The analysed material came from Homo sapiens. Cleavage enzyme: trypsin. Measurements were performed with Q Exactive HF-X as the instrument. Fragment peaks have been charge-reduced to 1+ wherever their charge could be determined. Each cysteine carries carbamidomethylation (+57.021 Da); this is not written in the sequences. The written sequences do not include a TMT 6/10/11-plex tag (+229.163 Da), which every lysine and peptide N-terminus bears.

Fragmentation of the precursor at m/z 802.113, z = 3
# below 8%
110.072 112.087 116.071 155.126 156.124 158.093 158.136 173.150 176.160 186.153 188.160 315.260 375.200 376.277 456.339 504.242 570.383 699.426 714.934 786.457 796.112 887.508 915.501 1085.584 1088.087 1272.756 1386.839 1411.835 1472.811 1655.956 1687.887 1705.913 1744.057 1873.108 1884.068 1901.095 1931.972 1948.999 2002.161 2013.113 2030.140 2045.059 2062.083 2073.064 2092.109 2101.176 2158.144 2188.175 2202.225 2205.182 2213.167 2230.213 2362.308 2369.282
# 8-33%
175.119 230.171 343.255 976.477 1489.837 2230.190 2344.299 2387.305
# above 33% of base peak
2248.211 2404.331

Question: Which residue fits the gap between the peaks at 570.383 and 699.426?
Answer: The step is 129.043; glutamate (E) has residue mass 129.043 and matches it.

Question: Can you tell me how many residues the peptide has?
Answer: It contains 16 residues.

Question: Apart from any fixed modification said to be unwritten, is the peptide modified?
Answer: No, none.

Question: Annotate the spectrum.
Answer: Imm-R-NH3 112.087 | y(1)-NH3 158.093 | y(1) 175.119 | whole tag 230.171 | a(1) 315.260 | b(1) 343.255 | y(3) 375.200 | b(2) 456.339 | y(4) 504.242 | b(3) 570.383 | b(4) 699.426 | b(8)(2+) 714.934 | b(5) 786.457 | parent-H2O(3+) 796.112 | a(6) 887.508 | b(6) 915.501 | y(8) 976.477 | b(7) 1272.756 | b(8)-NH3 1411.835 | y(10)-NH3 1472.811 | y(10) 1489.837 | b(10)-NH3 1655.956 | y(12)-H2O 1687.887 | y(12) 1705.913 | a(12) 1873.108 | b(12)-NH3 1884.068 | b(12) 1901.095 | y(14)-NH3 1931.972 | y(14) 1948.999 | b(13)-NH3 2013.113 | b(13) 2030.140 | y(15)-NH3 2045.059 | y(15) 2062.083 | b(14) 2101.176 | a(15) 2202.225 | b(15) 2230.213 | parent 2404.331

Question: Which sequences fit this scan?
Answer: LLNESEKRPFVEEAER
Probability correct: 0.99

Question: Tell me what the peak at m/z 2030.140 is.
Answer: The m/z 2030.140 peak is b(13), meaning the first 13 residues (LLNESEKRPFVEE), charge 1+.